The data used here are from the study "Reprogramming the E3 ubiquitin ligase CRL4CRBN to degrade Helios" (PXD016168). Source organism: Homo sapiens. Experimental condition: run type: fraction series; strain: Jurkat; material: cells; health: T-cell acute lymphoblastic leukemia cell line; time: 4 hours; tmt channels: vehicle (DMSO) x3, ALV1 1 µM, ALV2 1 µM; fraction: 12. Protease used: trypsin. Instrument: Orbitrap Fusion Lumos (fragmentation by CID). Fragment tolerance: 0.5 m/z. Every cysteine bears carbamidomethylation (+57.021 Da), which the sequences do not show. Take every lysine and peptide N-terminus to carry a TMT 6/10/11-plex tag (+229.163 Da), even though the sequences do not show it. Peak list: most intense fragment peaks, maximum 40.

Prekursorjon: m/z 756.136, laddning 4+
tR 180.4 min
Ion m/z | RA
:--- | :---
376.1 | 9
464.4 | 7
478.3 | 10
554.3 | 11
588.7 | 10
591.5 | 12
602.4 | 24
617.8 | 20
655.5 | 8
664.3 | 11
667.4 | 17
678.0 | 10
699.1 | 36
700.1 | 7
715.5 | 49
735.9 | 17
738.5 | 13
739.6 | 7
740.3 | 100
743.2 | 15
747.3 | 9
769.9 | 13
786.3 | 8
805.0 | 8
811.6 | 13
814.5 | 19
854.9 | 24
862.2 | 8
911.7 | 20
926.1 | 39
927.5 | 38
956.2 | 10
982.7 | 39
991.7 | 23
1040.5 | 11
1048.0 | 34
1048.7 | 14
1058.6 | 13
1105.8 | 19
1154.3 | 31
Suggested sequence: DASVLPDLCLSHANQLM[Oxidation]IMLQNHR (uncertain); else DASVLPDLCLSHANQLMIM[Oxidation]LQNHR (uncertain)
Source protein: RB1-inducible coiled-coil protein 1 (RB1CC1, Q8TDY2)
Taxon: Homo sapiens
Measured neutral mass: 3020.515 Da
Peaks accounted for (top candidate): y4 (554.3), y5 (667.4), y8 (1058.6), y12^2+ (743.2), y13^2+ (811.6), y14^2+ (854.9), y16^2+ (991.7), y17^2+ (1048.0), y17^3+ (699.1), y18^2+ (1105.8), y19^2+ (1154.3), b4 (602.4), b5 (715.5), b7 (927.5), b7^2+ (464.4), b13^2+ (805.0), b14^2+ (862.2), b15^2+ (926.1), b16^2+ (982.7), y19^3+ or b12^2+ (769.9), y15^2+ or y7 (911.7), b8 or y8-18 (1040.5)